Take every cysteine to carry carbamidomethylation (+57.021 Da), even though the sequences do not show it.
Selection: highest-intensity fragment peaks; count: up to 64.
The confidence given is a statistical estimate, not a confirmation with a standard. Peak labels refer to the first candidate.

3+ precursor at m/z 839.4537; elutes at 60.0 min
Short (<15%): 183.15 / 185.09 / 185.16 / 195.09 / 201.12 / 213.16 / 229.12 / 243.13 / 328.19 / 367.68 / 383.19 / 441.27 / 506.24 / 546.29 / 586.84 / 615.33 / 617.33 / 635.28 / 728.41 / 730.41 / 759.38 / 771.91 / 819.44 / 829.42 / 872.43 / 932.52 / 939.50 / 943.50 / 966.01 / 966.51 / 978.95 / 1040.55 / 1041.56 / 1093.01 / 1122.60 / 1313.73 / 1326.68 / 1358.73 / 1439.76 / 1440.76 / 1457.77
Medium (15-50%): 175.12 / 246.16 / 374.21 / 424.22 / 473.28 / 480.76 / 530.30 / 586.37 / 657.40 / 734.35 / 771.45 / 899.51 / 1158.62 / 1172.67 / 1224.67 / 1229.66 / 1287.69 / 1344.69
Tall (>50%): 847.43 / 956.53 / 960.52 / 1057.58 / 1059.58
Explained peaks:
175.12	y1
185.16	internal VL-CO
195.09	b2
201.12	internal EV-CO
213.16	internal VL
229.12	internal EV
246.16	y2
328.19	internal VLD
367.68	b7^2
374.21	y3
424.22	b8^2
473.28	y4
480.76	b9^2
506.24	b5
530.30	b10^2
586.37	y5
586.84	b11^2
635.28	b6
657.40	y6
734.35	b7
771.45	y7
771.91	b15-H2O^2
819.44	a8
829.42	b8-H2O
847.43	b8
899.51	y8
932.52	a9
939.50	y9-NH3
956.53	y9
960.52	b9
1040.55	y10-NH3
1041.56	b10-H2O
1057.58	y10
1059.58	b10
1158.62	y11
1172.67	b11
1229.66	y12
1287.69	b12
1326.68	y13-H2O
1344.69	y13
1358.73	b13
1439.76	y14-H2O
1440.76	y14-H2O 13C
1457.77	y14
Hits:
#1 HGPVDEVLLVLDATTGQNALVQAR [almost certain]
Calculated mass: 2515.3395 Da; Intensity explained: 88%; Bonds covered: 20 of 23; Protein match: Signal recognition particle receptor FtsY (ftsY, Q0RDN9); Protein positions: 334-357; Taxon: Frankia alni; Precursor neutral mass: 2515.339 Da; Residues the ladder does not order: H1-G2, P3-D5

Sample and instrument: Sampled organism(s): Frankia alni ACN14a. Sample conditions: strain: ACN14a. The digesting enzyme was trypsin. Source instrument: Q Exactive.